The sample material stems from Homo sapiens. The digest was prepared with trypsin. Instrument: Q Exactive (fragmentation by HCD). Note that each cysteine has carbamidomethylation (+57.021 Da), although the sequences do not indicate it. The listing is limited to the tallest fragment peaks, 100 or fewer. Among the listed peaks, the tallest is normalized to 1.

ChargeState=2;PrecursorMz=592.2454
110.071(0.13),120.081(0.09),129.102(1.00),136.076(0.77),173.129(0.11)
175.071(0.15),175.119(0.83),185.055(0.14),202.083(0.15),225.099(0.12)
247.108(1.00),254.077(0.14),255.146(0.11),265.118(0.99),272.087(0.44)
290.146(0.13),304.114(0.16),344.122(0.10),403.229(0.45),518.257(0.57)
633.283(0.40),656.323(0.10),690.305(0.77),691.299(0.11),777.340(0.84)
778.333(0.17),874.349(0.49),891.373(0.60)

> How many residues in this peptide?
A total of 10 residues.

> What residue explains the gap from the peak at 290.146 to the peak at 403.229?
Gap of 113.083 observed, consistent with residue mass 113.084 for leucine or isoleucine (L/I).

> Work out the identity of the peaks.
Imm-Y (136.076) | y1 (175.119) | internal NS (202.083) | a2 (265.118) | y2 (290.146) | y3 (403.229) | y4 (518.257) | y5 (633.283) | y6 (690.305) | y7 (777.340) | y8-NH3 (874.349) | y8 (891.373)

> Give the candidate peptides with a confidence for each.
EYNSGDDLDR (confident)